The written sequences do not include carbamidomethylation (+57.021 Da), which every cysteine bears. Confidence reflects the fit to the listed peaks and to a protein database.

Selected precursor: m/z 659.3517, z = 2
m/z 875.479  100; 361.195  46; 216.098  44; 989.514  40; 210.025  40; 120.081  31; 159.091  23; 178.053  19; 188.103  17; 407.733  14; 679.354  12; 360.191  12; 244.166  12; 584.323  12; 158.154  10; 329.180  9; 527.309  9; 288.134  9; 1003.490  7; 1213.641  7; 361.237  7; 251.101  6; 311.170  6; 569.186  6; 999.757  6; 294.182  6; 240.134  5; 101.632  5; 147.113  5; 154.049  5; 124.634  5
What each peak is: 147.11 [y1], 294.18 [y2], 679.35 [y5], 875.48 [y7], 989.51 [y8], 216.10 [b2], 329.18 [b3], 311.17 [b3-H2O], 188.10 [a2], 120.08 [imm(F)], 159.09 [imm(W)]
Shortlist:
1. NTLNPVWQAFK - high
Molecular formula: C62H92N16O16 | Calculated mass: 1316.6877 Da | Bonds covered: 6 of 10

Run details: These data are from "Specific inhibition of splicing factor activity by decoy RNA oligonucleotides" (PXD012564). The sample was taken from Homo sapiens. Recorded for this sample: strain: HEK293; material: nuclear extract; extract: biotinylated RNA oligonucleotide pull-down. Proteins were subjected to digestion with trypsin. Instrument of acquisition: Q Exactive. Fragment peaks have been charge-reduced to 1+ wherever their charge could be determined.